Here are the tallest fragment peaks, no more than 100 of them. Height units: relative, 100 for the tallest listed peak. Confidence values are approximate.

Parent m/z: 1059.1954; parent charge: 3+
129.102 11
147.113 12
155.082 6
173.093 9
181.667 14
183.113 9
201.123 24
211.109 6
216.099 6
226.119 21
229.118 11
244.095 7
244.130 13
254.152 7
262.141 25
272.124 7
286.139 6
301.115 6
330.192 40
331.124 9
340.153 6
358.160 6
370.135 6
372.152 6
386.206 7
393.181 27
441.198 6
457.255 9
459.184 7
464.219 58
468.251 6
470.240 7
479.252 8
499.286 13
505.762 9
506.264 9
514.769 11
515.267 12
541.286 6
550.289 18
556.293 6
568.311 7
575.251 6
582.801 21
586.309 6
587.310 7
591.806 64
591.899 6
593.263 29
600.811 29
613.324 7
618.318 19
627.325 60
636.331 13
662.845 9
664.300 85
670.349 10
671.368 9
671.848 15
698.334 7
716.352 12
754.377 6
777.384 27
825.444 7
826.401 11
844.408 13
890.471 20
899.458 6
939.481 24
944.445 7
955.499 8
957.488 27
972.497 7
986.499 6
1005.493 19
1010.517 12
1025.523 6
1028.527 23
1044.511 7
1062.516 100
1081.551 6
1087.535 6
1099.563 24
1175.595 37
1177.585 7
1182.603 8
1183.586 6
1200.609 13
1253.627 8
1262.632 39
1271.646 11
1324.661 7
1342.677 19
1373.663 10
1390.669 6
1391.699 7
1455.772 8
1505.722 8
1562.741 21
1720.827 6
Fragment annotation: 1062.516 -> y10+, 664.300 -> y6+, 591.806 -> b11-H2O++, 627.325 -> b12-H2O++, 464.219 -> y4+, 1262.632 -> y12+, 1175.595 -> y11+, 600.811 -> b11++, 593.263 -> y5+, 957.488 -> b8+, 393.181 -> y3+, 777.384 -> y7+, 262.141 -> y2+, 201.123 -> a2+, 1099.563 -> b10+, 939.481 -> b8-H2O+, 1028.527 -> b9+, 1562.741 -> y15+, 890.471 -> y8+, 1005.493 -> y9+, 1342.677 -> b13+, 550.289 -> b10++, 671.848 -> b13++, 244.130 -> y2-H2O+, 844.408 -> b7+, 1200.609 -> b11+, 499.286 -> int. KEQI, 636.331 -> b12++, 515.267 -> b9++ M+1, 1010.517 -> b9-H2O+, 147.113 -> y1+, 716.352 -> b6+, 514.769 -> b9++, 826.401 -> b7-H2O+, 1271.646 -> b12+, 229.118 -> b2+, 129.102 -> y1-H2O+, 1373.663 -> y13-NH3+, 331.124 -> int. DQS, 173.093 -> int. AT, 506.264 -> b9-H2O++ M+1, 505.762 -> b9-H2O++, 662.845 -> b13-H2O++, 1253.627 -> b12-H2O+, 1505.722 -> y14+, 479.252 -> b8++, 1455.772 -> b14+, 1182.603 -> b11-H2O+, 1044.511 -> y10-H2O+, 272.124 -> int. AEA, 470.240 -> b8-H2O++, 698.334 -> b6-H2O+, 944.445 -> y19-NH3++, 587.310 -> b5+, 1324.661 -> b13-H2O+, 386.206 -> int. KEQ, 244.095 -> int. DQ, 155.082 -> int. AT-H2O, 216.099 -> int. QS, 1720.827 -> y17+, 541.286 -> b10-H2O++, 1183.586 -> b11-NH3+, 340.153 -> b3-H2O+, 358.160 -> b3+, 441.198 -> b4-H2O+, 1081.551 -> b10-H2O+, 372.152 -> int. AGDQ, 301.115 -> int. GDQ, 286.139 -> int. IGD, 575.251 -> y5-H2O+, 211.109 -> b2-H2O+
Matches:
#1 EVETKEQIAATAAISAGDQSIGDLIAEAMDK (high)
Molecular formula: C133H223N35O52S; Calculated monoisotopic mass: 3174.5602 Da; Bonds covered: 26 of 30; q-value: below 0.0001

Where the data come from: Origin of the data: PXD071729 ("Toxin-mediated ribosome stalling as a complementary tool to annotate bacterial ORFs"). Organism: Mycobacterium tuberculosis H37Rv. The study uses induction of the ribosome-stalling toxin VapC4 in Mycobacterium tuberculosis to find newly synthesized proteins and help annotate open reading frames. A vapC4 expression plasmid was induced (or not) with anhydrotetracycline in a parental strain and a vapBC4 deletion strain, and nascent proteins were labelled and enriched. The digesting enzyme was trypsin. MS/MS acquired on Orbitrap Eclipse.